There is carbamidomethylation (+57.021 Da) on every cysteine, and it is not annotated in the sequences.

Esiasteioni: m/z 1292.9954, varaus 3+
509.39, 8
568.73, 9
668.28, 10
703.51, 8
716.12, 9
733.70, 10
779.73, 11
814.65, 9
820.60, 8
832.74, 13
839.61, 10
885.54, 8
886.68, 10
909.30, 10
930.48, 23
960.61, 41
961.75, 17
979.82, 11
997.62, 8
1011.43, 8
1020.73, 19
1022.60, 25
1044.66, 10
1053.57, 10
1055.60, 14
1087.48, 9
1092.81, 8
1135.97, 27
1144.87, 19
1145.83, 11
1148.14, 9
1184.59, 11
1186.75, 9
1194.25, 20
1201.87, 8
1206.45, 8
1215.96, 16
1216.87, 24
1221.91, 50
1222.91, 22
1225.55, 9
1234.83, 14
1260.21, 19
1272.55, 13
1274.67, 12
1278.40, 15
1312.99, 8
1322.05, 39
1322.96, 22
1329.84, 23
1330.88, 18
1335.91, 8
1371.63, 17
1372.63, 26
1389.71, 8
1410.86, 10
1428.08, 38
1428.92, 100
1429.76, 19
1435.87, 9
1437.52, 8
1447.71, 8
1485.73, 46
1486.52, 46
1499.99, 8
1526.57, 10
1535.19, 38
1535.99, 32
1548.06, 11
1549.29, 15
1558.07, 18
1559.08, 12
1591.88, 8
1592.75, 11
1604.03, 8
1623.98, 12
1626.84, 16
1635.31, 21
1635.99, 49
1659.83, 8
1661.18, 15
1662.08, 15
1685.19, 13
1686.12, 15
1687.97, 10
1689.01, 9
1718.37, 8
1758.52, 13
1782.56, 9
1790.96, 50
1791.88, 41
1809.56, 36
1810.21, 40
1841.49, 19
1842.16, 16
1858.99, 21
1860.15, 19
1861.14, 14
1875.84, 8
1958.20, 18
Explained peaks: 509.39 b5; 703.51 y7; 930.48 y18++; 960.61 y9; 961.75 y9 iso1; 1022.60 b10; 1044.66 y20++; 1144.87 y11; 1145.83 y11 iso1; 1194.25 y34+++; 1215.96 b23-H2O++ or y12; 1216.87 b12-H2O; 1221.91 y23++ or y35-H2O+++; 1234.83 b12; 1260.21 y36+++; 1322.05 y25++; 1371.63 y26++; 1428.08 y27++; 1485.73 y28++; 1535.19 y29++; 1548.06 b15; 1591.88 y30++; 1635.31 y31++; 1685.19 y32++; 1687.97 y16; 1689.01 y16 iso1; 1809.56 b35++
ID: VPTPNVSLVDLVAELNQEVTAEEVN[+0.9840]AALKEAAEGDLK (70%); alternatively VPTPNVSLVDLVAELNQ[+0.9840]EVTAEEVNAALKEAAEGDLK (5%); alternatively something unlisted (25%)
The peaks do not settle the modification site.
Precursor neutral mass: 3875.964 Da

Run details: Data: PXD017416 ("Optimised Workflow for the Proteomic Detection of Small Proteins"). The sample derives from Bacillus subtilis subsp. subtilis str. 168. The peptides result from digestion with trypsin. Precursor fragmentation: CID. Fragment masses are of low resolution, good to about 0.5 m/z.